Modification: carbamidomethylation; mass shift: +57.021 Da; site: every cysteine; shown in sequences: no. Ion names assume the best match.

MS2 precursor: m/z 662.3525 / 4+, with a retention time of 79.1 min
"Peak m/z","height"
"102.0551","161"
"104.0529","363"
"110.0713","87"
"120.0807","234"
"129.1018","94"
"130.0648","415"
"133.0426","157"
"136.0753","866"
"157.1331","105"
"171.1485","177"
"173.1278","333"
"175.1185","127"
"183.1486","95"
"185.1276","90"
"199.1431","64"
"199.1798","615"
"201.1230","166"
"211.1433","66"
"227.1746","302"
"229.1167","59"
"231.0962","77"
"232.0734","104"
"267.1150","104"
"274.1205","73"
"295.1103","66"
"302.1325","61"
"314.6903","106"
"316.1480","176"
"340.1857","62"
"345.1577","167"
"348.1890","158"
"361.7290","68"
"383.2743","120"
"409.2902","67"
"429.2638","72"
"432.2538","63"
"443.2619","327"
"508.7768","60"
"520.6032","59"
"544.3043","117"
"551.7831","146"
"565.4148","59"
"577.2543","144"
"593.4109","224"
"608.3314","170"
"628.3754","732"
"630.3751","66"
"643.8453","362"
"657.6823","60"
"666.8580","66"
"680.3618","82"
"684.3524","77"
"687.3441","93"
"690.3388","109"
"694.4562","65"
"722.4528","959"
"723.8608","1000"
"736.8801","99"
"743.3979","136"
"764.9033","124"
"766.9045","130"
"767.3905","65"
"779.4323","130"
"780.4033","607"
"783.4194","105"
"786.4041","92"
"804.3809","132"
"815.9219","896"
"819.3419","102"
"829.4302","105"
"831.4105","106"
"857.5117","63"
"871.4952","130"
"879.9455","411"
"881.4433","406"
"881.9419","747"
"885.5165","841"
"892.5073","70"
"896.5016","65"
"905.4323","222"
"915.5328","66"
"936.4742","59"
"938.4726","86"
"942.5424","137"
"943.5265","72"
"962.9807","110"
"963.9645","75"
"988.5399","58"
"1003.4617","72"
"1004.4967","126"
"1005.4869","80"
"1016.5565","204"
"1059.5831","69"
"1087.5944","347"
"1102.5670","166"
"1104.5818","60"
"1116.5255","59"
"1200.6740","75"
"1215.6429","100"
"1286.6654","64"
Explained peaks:
- 175.1185: y(1)
- 432.2538: y(3)
- 628.3754: y(5)
- 314.6903: y(5)++
- 743.3979: y(6)
- 871.4952: y(7)
- 942.5424: y(8)
- 1102.5670: y(9)
- 551.7831: y(9)++
- 1215.6429: y(10)
- 608.3314: y(10)++
- 643.8453: y(11)++
- 723.8608: y(12)++
- 780.4033: y(13)++
- 520.6032: y(13)+++
- 815.9219: y(14)++
- 881.4433: y(15)++
- 962.9807: y(16)++
- 383.2743: b(3)
- 593.4109: b(5)
- 722.4528: b(6)
- 361.7290: b(6)++
- 885.5165: b(7)
- 443.2619: b(7)++
- 1016.5565: b(8)
- 508.7768: b(8)++
- 1087.5944: b(9)
- 544.3043: b(9)++
- 1200.6740: b(10)
- 879.9455: b(15)-NH3++
- 565.4148: a(5)
- 694.4562: a(6)
- 157.1331: AI-CO internal
- 183.1486: LP-CO internal
- 185.1276: AI internal
- 211.1433: LP internal
- 232.0734: CA internal
- 267.1150: YM-CO internal
- 274.1205: IC internal
- 295.1103: YM internal
- 340.1857: PLE internal
- 345.1577: AIC internal
- 102.0551: immonium E
- 104.0529: immonium M
- 133.0426: immonium C(cam)
- 136.0753: immonium Y
- 881.9419: y(15)++ iso1
Proposed sequence: LRLPLEYMAICALCAKDPVKER, firm, 98%
Precursor mass error: -1.8 ppm
Backbone bonds with an ion: 16 of 21
From protein: Sister chromatid cohesion protein PDS5 homolog B (PDS5B, Q9NTI5)
Protein's organism: Homo sapiens

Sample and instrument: The sample is from Homo sapiens. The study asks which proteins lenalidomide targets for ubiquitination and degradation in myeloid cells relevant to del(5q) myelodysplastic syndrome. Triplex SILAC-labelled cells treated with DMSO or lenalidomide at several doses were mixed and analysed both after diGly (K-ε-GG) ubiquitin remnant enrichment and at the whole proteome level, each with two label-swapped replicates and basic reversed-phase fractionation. The sample: extract: whole proteome; method: triplex SILAC (light/medium/heavy), basic reversed-phase fractionation, Q Exactive; silac mix: light lenalidomide 1 uM, medium lenalidomide 10 uM, heavy DMSO; fraction: 10. The protease here was trypsin. The fragmentation method was HCD.